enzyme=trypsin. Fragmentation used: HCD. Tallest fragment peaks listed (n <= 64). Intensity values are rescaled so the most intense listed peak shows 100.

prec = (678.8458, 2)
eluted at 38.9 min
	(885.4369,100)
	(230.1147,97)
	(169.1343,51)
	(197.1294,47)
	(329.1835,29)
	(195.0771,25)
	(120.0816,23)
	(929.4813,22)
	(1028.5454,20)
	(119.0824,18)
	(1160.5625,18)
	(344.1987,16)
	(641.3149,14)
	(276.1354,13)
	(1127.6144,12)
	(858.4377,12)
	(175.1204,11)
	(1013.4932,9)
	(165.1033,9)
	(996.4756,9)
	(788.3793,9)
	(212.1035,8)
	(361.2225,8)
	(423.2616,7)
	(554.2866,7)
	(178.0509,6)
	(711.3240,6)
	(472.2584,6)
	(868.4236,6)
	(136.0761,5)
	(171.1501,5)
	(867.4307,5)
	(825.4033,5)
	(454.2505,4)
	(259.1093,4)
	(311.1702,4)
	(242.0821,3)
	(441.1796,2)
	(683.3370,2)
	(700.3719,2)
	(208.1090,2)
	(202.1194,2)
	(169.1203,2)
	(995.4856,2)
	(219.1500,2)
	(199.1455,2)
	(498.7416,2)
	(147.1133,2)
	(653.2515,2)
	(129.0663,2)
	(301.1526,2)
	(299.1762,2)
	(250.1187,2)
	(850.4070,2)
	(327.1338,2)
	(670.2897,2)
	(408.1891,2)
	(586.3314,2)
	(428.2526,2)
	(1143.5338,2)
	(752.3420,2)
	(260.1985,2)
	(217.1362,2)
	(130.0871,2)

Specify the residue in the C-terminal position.
Arginine, i.e. R.

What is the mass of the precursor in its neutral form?
Subtract 1.00728 from the m/z and multiply the result by 2: 1355.677 Da.

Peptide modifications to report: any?
No, none.

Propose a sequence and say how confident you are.
PVFQPFSGQGHR
P(correct): 0.99
Competing matches: -

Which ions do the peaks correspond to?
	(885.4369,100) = y8
	(230.1147,97) = unknown
	(169.1343,51) = a2
	(197.1294,47) = b2
	(329.1835,29) = unknown
	(195.0771,25) = unknown
	(120.0816,23) = F immonium
	(929.4813,22) = unknown
	(1028.5454,20) = unknown
	(119.0824,18) = unknown
	(1160.5625,18) = y10
	(344.1987,16) = b3
	(641.3149,14) = y6
	(276.1354,13) = internal-FQ
	(1127.6144,12) = unknown
	(858.4377,12) = unknown
	(175.1204,11) = y1
	(1013.4932,9) = y9
	(165.1033,9) = unknown
	(996.4756,9) = y9-NH3
	(788.3793,9) = y7
	(212.1035,8) = unknown
	(361.2225,8) = unknown
	(423.2616,7) = unknown
	(554.2866,7) = y5
	(178.0509,6) = unknown
	(711.3240,6) = unknown
	(472.2584,6) = b4
	(868.4236,6) = unknown
	(136.0761,5) = unknown
	(171.1501,5) = unknown
	(867.4307,5) = y8-H2O
	(825.4033,5) = unknown
	(454.2505,4) = b4-H2O
	(259.1093,4) = unknown
	(311.1702,4) = unknown
	(242.0821,3) = unknown
	(441.1796,2) = unknown
	(683.3370,2) = unknown
	(700.3719,2) = unknown
	(208.1090,2) = unknown
	(202.1194,2) = unknown
	(169.1203,2) = unknown
	(995.4856,2) = y9-H2O
	(219.1500,2) = unknown
	(199.1455,2) = unknown
	(498.7416,2) = y9-NH3++
	(147.1133,2) = unknown
	(653.2515,2) = unknown
	(129.0663,2) = unknown
	(301.1526,2) = unknown
	(299.1762,2) = unknown
	(250.1187,2) = unknown
	(850.4070,2) = unknown
	(327.1338,2) = unknown
	(670.2897,2) = unknown
	(408.1891,2) = unknown
	(586.3314,2) = unknown
	(428.2526,2) = unknown
	(1143.5338,2) = y10-NH3
	(752.3420,2) = unknown
	(260.1985,2) = unknown
	(217.1362,2) = unknown
	(130.0871,2) = unknown

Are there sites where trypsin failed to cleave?
No, none.

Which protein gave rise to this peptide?
UBX domain-containing protein 2A (UBXN2A, P68543), residues 128 to 139.

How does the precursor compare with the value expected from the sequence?
The computed m/z is 678.8440; the error is therefore +2.6 ppm.

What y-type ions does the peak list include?
y1, y5, y6, y7, y8, y9 and y10.